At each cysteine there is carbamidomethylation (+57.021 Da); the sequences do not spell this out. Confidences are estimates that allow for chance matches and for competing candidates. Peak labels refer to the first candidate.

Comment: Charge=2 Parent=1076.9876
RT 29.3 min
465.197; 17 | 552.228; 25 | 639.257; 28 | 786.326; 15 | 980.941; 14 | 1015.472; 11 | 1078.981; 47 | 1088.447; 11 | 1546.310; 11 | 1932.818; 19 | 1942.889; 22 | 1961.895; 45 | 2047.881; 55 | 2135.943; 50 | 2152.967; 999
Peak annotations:
mz,ion
465.197,y5
552.228,y6
639.257,y7
786.326,y8
980.941,b19++
1015.472,b20-H2O++
1088.447,y11
1942.889,b19-H2O
2047.881,b20
2152.967,prec
Best candidate: LLEGEDAHLSSSQFSSGSQSS (very likely, 90%)
Formula: C88H137N25O38 | Monoisotopic mass: 2151.9556 Da | Precursor error: +2.3 ppm | Intensity explained: 87% | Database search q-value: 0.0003 | Protein: Keratin, type I cytoskeletal 14 (KRT14, P02533) | Residues: 418-438 | Species: Homo sapiens | Precursor neutral mass: 2151.961 Da

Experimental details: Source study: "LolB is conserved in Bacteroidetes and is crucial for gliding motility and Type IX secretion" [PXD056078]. Sample from Flavobacterium johnsoniae. Digestion was done with trypsin. These spectra were measured on timsTOF Pro.